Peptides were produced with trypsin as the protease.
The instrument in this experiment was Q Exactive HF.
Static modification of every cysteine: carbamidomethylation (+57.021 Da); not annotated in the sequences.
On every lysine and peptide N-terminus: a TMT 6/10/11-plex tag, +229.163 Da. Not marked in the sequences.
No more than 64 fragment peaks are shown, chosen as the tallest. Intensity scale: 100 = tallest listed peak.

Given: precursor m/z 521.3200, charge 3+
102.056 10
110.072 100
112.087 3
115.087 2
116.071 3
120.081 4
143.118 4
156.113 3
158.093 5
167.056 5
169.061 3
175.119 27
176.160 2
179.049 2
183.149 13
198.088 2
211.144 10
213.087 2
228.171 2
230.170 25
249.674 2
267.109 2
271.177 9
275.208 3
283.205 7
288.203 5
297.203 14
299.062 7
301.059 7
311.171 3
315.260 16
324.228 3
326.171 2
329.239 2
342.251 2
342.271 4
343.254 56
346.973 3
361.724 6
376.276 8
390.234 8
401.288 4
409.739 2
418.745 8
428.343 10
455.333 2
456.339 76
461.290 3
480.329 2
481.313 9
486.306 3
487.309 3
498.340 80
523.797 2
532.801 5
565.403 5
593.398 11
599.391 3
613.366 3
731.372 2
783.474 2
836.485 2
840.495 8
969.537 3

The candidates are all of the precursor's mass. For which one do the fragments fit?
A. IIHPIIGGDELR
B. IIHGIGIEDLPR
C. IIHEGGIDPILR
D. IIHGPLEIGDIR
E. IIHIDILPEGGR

C
The b and y ions that match come to 7 for A, 6 for B, 18 for C, 7 for D and 6 for E.

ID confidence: strong, 90%
Labelled peaks: imm E = 102.06, imm H = 110.07, imm R-17 = 112.09, y1-17 = 158.09, y1 = 175.12, int PI-28 = 183.15, int PI = 211.14, int DP = 213.09, tag ion = 230.17, y4(2+) = 249.67, int HE = 267.11, y2-17 = 271.18, y2 = 288.20, b3(2+) = 297.20, a1 = 315.26, int PIL = 324.23, int IDP = 326.17, b1 = 343.25, b4(2+) = 361.72, b5(2+) = 390.23, y3 = 401.29, b6-18(2+) = 409.74, b6(2+) = 418.75, a2 = 428.34, b2 = 456.34, y4-18 = 480.33, y4-17 = 481.31, y4 = 498.34, b8-18(2+) = 523.80, b8(2+) = 532.80, a3 = 565.40, b3 = 593.40, y5 = 613.37, y7 = 783.47, b6 = 836.49, y8 = 840.50, y9 = 969.54